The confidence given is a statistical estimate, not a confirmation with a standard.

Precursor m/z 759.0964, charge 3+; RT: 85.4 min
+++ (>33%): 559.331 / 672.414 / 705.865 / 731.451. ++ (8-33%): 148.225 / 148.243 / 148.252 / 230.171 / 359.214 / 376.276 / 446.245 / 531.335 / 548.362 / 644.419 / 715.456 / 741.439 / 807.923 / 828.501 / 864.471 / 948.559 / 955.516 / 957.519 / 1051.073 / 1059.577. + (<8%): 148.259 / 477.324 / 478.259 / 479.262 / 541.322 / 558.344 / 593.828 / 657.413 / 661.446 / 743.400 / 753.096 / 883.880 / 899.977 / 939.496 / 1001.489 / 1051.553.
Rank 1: (tmt)-TC(cam)ELREPVLSAEIATK(tmt) 0.90
PTMs: a TMT 6/10/11-plex tag on the N-terminus, carbamidomethylation on C2 and a TMT 6/10/11-plex tag on K16; Monoisotopic mass: 2274.2659 Da; Precursor error: +0.6 ppm; Explained intensity: 29%; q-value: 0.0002; Organism: Felis catus; Residues whose order the peaks leave open: T1-E3, L4-L9, S10-A11
Matched peaks: b12^2 807.923 | tag ion 230.171 | y3-17 531.335 | y1 376.276 | y3 548.362 | y4-17 644.419 | b13^2 864.471 | y7 948.559 | y13^2 828.501 | b6-17 1001.489 | y2 477.324 | y4 661.446 | precursor-18^3 753.096 | b14^2 899.977 | b11^2 743.400

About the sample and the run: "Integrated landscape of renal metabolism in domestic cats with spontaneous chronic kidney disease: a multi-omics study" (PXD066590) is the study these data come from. Sample source (organism): Felis catus. Recorded for this sample: material: kidney medulla. enzyme=trypsin. Spectra from Orbitrap Fusion Lumos.